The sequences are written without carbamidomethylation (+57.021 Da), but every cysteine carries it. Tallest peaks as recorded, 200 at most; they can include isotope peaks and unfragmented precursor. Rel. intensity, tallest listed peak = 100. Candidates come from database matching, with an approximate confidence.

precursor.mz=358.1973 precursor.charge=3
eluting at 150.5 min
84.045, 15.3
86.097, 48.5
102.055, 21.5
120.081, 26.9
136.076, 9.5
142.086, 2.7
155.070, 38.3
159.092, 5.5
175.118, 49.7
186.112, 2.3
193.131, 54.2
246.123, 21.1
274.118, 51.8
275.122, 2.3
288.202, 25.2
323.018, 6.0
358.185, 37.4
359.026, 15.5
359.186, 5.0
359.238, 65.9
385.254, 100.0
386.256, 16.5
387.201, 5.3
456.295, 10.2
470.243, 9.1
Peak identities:
- y1 +R, 175.12
- y2 +L, 288.20
- y3 +P, 385.25
- y3++, 193.13
- y4 +A, 456.30
- b2 +SW, 274.12
- b3 +L, 387.20
- b4-H2O, 470.24
- a2, 246.12
- E-H2O immonium, 84.05
- L/I immonium, 86.10
- E immonium, 102.06
- W immonium, 159.09
- b2 isotope, 275.12
- y3 isotope, 386.26
Hits:
1) SWLTEAPLR (0.99)
Mods: none
Elemental formula: C49H77N13O14
Calculated mass: 1071.5713 Da
Error: -1.1 ppm
Explained intensity: 68%
Backbone bonds with an ion: 6 of 8
Source protein: Urocanate hydratase (hutU, Q88CZ6)
Location: 24-32
Species: Pseudomonas putida
Observed mass: 1071.570 Da

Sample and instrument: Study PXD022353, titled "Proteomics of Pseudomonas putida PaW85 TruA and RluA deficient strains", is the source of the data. Derived from Pseudomonas putida KT2440. The sample: strain: PaW85 (KT2440 isogenic); material: whole cells; genotype: wild type; medium: M9 glucose + casamino acids; time: mid-log phase. Peptides were produced with trypsin as the protease. Instrument of acquisition: LTQ Orbitrap XL.